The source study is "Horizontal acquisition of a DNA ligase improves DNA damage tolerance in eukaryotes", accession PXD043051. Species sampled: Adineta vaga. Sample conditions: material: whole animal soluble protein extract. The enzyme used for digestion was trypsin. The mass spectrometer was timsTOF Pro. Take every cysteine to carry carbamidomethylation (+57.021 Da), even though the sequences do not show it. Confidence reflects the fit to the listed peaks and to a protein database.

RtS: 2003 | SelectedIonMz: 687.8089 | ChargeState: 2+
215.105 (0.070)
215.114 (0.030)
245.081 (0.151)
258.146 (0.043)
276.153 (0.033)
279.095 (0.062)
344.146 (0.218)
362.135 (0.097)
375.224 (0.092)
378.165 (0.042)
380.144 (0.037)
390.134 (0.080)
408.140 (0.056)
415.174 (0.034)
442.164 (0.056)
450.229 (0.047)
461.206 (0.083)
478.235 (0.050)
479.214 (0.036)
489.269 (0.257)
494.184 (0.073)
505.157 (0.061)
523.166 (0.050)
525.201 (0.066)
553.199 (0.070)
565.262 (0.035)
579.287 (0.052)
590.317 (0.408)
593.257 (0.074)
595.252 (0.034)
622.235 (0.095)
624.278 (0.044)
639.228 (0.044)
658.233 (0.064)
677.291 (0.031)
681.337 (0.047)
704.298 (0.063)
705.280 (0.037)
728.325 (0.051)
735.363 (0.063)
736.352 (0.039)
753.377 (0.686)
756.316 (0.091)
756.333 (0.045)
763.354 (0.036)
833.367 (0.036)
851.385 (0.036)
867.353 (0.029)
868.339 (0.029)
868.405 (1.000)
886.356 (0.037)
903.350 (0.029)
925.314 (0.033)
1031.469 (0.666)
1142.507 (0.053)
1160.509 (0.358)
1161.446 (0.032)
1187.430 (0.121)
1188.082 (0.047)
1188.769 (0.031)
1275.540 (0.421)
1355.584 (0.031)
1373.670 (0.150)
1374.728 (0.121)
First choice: VDEYDYSNLEK
Conf.: 99%
Modifications: none; Molecular formula: C60H87N13O24; Calculated mass: 1373.5987 Da; Error: +3.3 ppm; Neutral mass: 1373.603 Da; Order not shown by the fragments: S7-L9, E10-K11
Fragment matches: 215.105 [b2+], 258.146 [y2-H2O+], 276.153 [y2+], 279.095 [YD internal], 344.146 [b3+], 408.140 [DEY internal], 442.164 [YDY internal], 523.166 [DEYD internal], 590.317 [y5+], 622.235 [b5+], 735.363 [y6-H2O+], 736.352 [y6-NH3+], 753.377 [y6+], 851.385 [y7-NH3+], 868.405 [y7+], 1031.469 [y8+], 1142.507 [y9-H2O+], 1160.509 [y9+], 1275.540 [y10+]